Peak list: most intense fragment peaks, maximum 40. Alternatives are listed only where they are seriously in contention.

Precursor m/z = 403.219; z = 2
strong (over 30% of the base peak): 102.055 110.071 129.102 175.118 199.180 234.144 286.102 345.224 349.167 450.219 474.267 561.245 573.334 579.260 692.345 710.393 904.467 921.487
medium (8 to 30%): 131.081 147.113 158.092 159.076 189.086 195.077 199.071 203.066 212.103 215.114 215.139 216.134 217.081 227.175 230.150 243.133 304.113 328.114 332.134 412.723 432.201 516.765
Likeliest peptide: LLETDSK
Assignment confidence: tentative
Other contenders: LIETDSK - tentative
Measured neutral mass: 804.423 Da
Fragment annotation (first sequence):
y1 147.113
y2 234.144
y3 349.167
y4 450.219
y5 579.260
y6 692.345
b2 227.175
y1-H2O 129.102
y2-H2O 216.134
y5-H2O 561.245
a2 199.180
int(TDS-H2O) 286.102
int(TDS) 304.113
imm(E) 102.055

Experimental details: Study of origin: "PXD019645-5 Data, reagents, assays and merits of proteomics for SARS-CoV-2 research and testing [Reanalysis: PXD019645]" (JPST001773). Enzymatic digestion was performed using trypsin. The mass spectrometer used for acquisition was Orbitrap Fusion Lumos.